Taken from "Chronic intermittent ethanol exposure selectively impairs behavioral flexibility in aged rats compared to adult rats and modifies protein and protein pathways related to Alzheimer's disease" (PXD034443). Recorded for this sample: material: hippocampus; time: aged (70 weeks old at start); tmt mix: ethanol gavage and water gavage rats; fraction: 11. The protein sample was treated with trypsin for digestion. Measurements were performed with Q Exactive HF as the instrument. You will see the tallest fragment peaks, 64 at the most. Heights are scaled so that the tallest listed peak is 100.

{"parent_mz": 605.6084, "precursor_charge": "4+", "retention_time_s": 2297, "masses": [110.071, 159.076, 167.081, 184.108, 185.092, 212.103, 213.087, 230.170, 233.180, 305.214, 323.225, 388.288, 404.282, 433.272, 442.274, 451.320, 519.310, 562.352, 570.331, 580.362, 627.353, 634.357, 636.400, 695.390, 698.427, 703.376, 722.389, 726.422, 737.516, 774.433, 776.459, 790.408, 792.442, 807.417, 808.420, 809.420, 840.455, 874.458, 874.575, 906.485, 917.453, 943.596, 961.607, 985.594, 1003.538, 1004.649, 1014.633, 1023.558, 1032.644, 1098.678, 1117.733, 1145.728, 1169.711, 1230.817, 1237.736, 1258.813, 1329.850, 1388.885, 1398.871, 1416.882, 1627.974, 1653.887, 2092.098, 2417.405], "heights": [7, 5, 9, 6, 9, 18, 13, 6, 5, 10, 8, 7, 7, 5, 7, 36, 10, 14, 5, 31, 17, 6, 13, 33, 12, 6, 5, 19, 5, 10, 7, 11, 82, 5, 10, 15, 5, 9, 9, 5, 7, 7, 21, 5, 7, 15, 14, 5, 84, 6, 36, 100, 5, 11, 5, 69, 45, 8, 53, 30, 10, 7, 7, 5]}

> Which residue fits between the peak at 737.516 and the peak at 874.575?
It works out to 137.059, which fits histidine (H) (residue mass 137.059).

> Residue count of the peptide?
14 amino acid residues.

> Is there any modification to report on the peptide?
Yes. Modification(s): a TMTpro tag on the N-terminus, a TMTpro tag on K1 and a TMTpro tag on K14.

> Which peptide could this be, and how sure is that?
[+304.2071]-K[+304.2071]HSAILASPNPDEK[+304.2071], secure, 99%

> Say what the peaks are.
b5	1145.728
b4	1032.644
y4	792.442
b6	1258.813
b8-H2O	1398.871
b7	1329.850
y1	451.320
a5	1117.733
y3	695.390
y2	580.362
b8	1416.882
b3	961.607
internal-PN	212.103
a4	1004.649
b4-H2O	1014.633
y2-H2O	562.352
internal-PD	213.087
a6	1230.817
b10	1627.974
intact tag	305.214
y4-H2O	774.433
b2	874.575
internal-SP	185.092
internal-SP-H2O	167.081
a8	1388.885
b3-H2O	943.596
y6	1003.538
immonium H	110.071
internal-PN-CO	184.108
b1	737.516
internal-SA	159.076
y5	906.485

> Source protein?
Syntaxin-1A (Stx1a, P32851), residues 57 to 70.